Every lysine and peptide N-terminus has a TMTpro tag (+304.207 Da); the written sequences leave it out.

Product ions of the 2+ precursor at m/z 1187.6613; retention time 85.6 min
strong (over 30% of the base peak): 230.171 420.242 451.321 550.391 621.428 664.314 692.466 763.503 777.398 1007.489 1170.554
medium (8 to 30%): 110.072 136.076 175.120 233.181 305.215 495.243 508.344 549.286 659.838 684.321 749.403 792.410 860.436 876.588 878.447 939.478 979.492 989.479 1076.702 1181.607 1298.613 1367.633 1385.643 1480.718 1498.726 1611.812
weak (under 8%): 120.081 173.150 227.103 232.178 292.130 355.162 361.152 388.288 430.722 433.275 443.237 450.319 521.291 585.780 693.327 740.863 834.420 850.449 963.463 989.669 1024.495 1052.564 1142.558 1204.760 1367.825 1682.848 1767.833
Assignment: DEDITEYQSILAAAVK
Estimated confidence: confident, 99%
Alternatives: none found
Formula: C93[13C]14H174N20[15N]4O35 | Calculated monoisotopic mass: 2373.2925 Da | Matched intensity: 77% | Backbone bonds with an ion: 15 of 15 | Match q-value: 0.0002 | Precursor neutral mass: 2373.308 Da | Order taken from the database: none
Fragment ions:
m/z 451.321: y1
m/z 550.391: y2
m/z 621.428: y3
m/z 692.466: y4
m/z 763.503: y5
m/z 876.588: y6
m/z 989.669: y7
m/z 1076.702: y8
m/z 1204.760: y9
m/z 1367.825: y10
m/z 420.242: b1
m/z 549.286: b2
m/z 664.314: b3
m/z 777.398: b4
m/z 878.447: b5
m/z 1007.489: b6
m/z 1170.554: b7
m/z 1298.613: b8
m/z 1385.643: b9
m/z 1498.726: b10
m/z 1611.812: b11
m/z 1682.848: b12
m/z 860.436: b5-H2O
m/z 989.479: b6-H2O
m/z 1367.633: b9-H2O
m/z 1480.718: b10-H2O
m/z 521.291: a2
m/z 749.403: a4
m/z 850.449: a5
m/z 979.492: a6
m/z 1142.558: a7
m/z 292.130: internal YQ
m/z 136.076: Imm-Y
m/z 305.215: cleaved tag

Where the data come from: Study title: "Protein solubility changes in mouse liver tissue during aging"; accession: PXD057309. The specimen is from Mus musculus. Sample details: run type: fraction series; material: liver; fraction: 40. For digestion, trypsin was used. Instrument: Orbitrap Exploris 480, HCD.